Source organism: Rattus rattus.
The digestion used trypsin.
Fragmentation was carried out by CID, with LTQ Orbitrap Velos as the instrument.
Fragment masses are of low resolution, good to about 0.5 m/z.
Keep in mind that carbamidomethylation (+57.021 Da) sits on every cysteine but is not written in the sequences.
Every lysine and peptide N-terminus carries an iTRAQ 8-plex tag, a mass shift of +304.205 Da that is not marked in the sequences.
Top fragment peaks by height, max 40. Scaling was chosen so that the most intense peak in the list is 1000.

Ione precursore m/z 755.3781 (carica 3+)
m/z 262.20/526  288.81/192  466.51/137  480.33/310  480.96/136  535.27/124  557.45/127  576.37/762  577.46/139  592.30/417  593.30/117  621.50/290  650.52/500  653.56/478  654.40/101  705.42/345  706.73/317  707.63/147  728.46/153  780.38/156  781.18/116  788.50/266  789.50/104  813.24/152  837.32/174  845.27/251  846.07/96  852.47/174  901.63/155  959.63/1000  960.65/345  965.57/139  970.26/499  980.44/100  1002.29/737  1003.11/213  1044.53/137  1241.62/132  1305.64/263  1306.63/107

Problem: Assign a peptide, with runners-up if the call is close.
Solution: RDPTGQPGGELM[+15.9949]LGGTDSR - high

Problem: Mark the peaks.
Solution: 262.20 -> y2; 535.27 -> y5; 592.30 -> y6; 705.42 -> y7; 852.47 -> y8; 965.57 -> y9; 1305.64 -> y13; 653.56 -> y13++; 845.27 -> y17++; 288.81 -> b2++; 959.63 -> b6; 480.33 -> b6++; 557.45 -> b8++; 650.52 -> b10++; 706.73 -> b11++; 780.38 -> b12++; 837.32 -> b13++; 1002.29 -> b17++; 576.37 -> b2 or y11++; 593.30 -> y6 M+1; 960.65 -> b6 M+1; 1306.63 -> y13 M+1

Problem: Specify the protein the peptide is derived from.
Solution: Cathepsin D (Ctsd, P24268, Rattus norvegicus), residues 230 to 248.